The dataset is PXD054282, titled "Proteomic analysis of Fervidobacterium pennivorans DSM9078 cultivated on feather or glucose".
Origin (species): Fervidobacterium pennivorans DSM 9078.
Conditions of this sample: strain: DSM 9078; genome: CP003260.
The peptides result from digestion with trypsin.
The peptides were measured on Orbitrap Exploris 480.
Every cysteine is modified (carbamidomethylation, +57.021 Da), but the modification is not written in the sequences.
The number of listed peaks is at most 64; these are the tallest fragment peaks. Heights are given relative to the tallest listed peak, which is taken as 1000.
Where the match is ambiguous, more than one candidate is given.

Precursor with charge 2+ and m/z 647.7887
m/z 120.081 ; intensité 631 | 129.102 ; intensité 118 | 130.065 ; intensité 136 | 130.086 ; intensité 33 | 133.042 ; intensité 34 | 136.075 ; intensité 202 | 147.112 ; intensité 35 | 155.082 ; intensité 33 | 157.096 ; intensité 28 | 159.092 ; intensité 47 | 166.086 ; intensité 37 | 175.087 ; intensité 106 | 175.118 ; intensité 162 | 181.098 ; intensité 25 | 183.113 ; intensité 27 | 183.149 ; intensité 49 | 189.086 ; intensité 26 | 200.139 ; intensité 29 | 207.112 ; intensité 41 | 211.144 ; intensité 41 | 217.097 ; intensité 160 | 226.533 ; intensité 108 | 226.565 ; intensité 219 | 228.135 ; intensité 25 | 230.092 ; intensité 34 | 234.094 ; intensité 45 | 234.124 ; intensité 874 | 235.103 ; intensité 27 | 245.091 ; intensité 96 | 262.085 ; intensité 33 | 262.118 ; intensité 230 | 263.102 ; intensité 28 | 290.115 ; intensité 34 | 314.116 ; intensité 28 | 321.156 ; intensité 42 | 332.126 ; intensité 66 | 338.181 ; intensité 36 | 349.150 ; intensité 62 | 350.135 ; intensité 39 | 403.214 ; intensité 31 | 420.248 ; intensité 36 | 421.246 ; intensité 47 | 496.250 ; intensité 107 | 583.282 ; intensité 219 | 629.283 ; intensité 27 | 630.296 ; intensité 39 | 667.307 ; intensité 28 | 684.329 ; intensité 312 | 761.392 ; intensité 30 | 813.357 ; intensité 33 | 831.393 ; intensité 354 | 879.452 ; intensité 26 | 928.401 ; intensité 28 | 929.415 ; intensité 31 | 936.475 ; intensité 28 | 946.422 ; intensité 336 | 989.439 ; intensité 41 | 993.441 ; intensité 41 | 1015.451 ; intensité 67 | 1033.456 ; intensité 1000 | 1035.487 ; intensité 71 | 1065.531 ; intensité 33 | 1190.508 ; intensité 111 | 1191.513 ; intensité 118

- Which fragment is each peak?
  m/z 175.118: y1 +R
m/z 338.181: y2 +Y
m/z 496.250: y4 +GT
m/z 583.282: y5 +S
m/z 684.329: y6 +T
m/z 831.393: y7 +F
m/z 946.422: y8 +D
m/z 1033.456: y9 +S
m/z 262.118: b2 +NF
m/z 349.150: b3 +S
m/z 667.307: y6-NH3
m/z 1015.451: y9-H2O
m/z 245.091: b2-NH3
m/z 332.126: b3-NH3
m/z 234.124: a2
m/z 321.156: a3
m/z 189.086: TS internal
m/z 263.102: DF internal
m/z 350.135: FSD internal
m/z 120.081: imm(F)
m/z 136.075: imm(Y)

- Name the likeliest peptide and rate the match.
  NFSDFTSGTYR, probability 99%

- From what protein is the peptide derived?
  Uncharacterized protein (Ferpe_1343, H9UD27), residues 724 to 734.

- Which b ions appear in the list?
  b2 and b3.